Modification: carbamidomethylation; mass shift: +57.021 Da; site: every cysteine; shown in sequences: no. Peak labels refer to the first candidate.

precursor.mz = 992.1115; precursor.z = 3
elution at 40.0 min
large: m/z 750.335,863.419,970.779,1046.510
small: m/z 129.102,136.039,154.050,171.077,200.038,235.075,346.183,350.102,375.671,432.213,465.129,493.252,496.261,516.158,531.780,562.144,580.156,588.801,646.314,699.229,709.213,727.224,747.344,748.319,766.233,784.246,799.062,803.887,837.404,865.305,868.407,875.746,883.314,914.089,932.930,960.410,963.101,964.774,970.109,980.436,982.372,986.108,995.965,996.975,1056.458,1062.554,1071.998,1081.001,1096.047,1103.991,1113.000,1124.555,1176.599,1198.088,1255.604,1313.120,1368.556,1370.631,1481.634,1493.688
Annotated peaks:
| m/z | ion |
|---|---|
| 346.183 | y3 +NGR |
| 493.252 | y4 +F |
| 750.335 | y6 +PC |
| 375.671 | y6^2 |
| 863.419 | y7 +L |
| 432.213 | y7^2 |
| 496.261 | y8^2 +K |
| 1062.554 | y9 +A |
| 531.780 | y9^2 |
| 1176.599 | y10 +N |
| 588.801 | y10^2 |
| 646.314 | y11^2 +D |
| 1493.688 | y13 +SD |
| 747.344 | y13^2 |
| 803.887 | y14^2 +I |
| 868.407 | y15^2 +E |
| 932.930 | y16^2 +E |
| 996.975 | y17^2 +K |
| 1046.510 | y18^2 +V |
| 1096.047 | y19^2 +V |
| 1124.555 | y20^2 +G |
| 1198.088 | y21^2 +F |
| 1255.604 | y22^2 +D |
| 1313.120 | y23^2 +D |
| 875.746 | y23^3 |
| 1370.631 | y24^2 +D |
| 914.089 | y24^3 |
| 963.101 | y25^3 +M(ox) |
| 235.075 | b2 +SM(ox) |
| 350.102 | b3 +D |
| 465.129 | b4 +D |
| 580.156 | b5 +D |
| 727.224 | b6 +F |
| 784.246 | b7 +G |
| 883.314 | b8 +V |
| 1368.556 | b12 |
| 1481.634 | b13 +I |
| 1056.458 | b19^2 |
| 1113.000 | b20^2 +L |
| 171.077 | b2-CH4SO |
| 516.158 | b5-CH4SO |
| 562.144 | b5-H2O |
| 709.213 | b6-H2O |
| 766.233 | b7-H2O |
| 865.305 | b8-H2O |
| 1103.991 | b20-H2O^2 |
| 699.229 | a6 |
| 970.779 | parent-CH4SO^3 |
| 986.108 | parent-H2O^3 |
Interpretation: SM(ox)DDDFGVVKEEISDDNAKLPCFNGR
Match probability: 99%
Modified residues: oxidation on M2
Molecular formula: C124H192N34O47S2
Calculated monoisotopic mass: 2973.3121 Da
Mass error: +0.2 ppm
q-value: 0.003
From protein: Segment polarity protein dishevelled homolog DVL-3 (DVL3, Q92997)
Protein positions: 48-73
Observed mass: 2973.313 Da
Order taken from the database: S14-D15, P21-C22, N24-R26

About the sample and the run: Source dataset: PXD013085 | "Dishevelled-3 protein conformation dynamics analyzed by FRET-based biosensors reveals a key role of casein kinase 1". Taxon: Homo sapiens. FLAG-DVL3 immunoprecipitation from HEK293, SDS-PAGE band excision, trypsin then chymotrypsin digestion; 1/10 analysed directly, rest TiO2 phosphopeptide-enriched; nanoLC C18 65 min gradient, Orbitrap Elite or Fusion Lumos, DDA HCD. Conditions of this sample: strain: HEK293; material: immunoprecipitated FLAG-DVL3 gel band from cells; genotype: FLAG-DVL3 overexpression; extract: TiO2 phosphopeptide enrichment; method: nanoLC-MS/MS DDA HCD, 65 min gradient. The peptides result from digestion with trypsin. Acquired with HCD fragmentation.